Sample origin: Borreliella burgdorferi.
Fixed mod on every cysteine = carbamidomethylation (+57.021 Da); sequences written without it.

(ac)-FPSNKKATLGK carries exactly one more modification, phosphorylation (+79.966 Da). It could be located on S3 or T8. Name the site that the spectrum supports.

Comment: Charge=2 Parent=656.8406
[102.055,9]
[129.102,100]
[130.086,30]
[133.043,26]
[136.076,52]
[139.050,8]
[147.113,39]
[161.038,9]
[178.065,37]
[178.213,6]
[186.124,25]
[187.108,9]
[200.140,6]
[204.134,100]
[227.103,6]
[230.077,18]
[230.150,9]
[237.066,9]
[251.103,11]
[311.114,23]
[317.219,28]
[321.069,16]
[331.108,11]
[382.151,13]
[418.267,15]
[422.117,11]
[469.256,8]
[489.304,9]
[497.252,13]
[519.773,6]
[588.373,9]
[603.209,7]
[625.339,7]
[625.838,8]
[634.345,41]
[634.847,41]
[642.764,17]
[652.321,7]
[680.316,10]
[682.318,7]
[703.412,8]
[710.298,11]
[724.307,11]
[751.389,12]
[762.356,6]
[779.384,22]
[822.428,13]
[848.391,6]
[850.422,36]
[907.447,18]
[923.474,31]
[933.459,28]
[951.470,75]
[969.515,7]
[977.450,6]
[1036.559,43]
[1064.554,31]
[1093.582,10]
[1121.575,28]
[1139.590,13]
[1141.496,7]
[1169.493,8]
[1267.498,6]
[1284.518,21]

The site is S3, that is, (ac)-FPS(ph)NKKATLGK. For y4 at 418.267 and y5 at 489.304, S3 gives a match and placement on T8 gives none.

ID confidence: firm
What each peak is: 147.113 y1 | 204.134 y2 | 317.219 y3 | 418.267 y4 | 489.304 y5 | 129.102 y1-H2O | 130.086 y1-NH3 | 186.124 y2-H2O | 187.108 y2-NH3